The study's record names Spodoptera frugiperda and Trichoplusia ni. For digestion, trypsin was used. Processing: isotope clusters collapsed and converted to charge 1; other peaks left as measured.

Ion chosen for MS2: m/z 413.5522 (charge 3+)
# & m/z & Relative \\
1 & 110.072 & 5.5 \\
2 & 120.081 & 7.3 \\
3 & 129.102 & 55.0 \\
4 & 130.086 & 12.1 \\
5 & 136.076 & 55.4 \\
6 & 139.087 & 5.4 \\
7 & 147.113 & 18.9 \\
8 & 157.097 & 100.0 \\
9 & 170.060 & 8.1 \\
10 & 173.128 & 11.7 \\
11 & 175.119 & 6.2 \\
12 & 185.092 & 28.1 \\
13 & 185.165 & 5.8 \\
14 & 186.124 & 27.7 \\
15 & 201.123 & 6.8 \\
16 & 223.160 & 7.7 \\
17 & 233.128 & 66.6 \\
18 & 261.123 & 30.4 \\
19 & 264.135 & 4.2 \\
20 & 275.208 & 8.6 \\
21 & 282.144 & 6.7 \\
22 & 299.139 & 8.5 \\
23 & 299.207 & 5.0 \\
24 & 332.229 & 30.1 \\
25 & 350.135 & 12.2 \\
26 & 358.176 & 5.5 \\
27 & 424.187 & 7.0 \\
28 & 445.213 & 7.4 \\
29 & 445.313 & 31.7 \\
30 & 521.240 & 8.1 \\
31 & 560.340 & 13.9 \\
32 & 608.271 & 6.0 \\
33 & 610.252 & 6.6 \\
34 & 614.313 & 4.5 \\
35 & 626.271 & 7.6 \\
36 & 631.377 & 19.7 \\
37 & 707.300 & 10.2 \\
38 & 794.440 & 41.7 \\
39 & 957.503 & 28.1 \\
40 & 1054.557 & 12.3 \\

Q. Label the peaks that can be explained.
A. [(147.113, "y1"), (275.208, "y2"), (332.229, "y3"), (445.313, "y4"), (223.160, "y4(2+)"), (560.340, "y5"), (631.377, "y6"), (794.440, "y7"), (957.503, "y8"), (1054.557, "y9"), (185.092, "b2"), (282.144, "b3"), (445.213, "b4"), (608.271, "b5"), (129.102, "y1-H2O"), (130.086, "y1-NH3"), (264.135, "b3-H2O"), (157.097, "a2"), (186.124, "internal-GK"), (233.128, "internal-PY-CO"), (261.123, "internal-PY"), (299.207, "internal-LGK"), (350.135, "internal-YAD"), (358.176, "internal-PPY"), (424.187, "internal-PYY"), (521.240, "internal-PPYY"), (610.252, "internal-PYYAD"), (707.300, "internal-PPYYAD"), (136.076, "Imm-Y")]

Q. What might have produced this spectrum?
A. SPPYYADLGKK (0.99)

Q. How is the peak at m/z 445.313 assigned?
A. m/z 445.313 is y4: the last 4 residues (LGKK), charge 1+.

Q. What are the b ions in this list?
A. b2, b3, b4 and b5.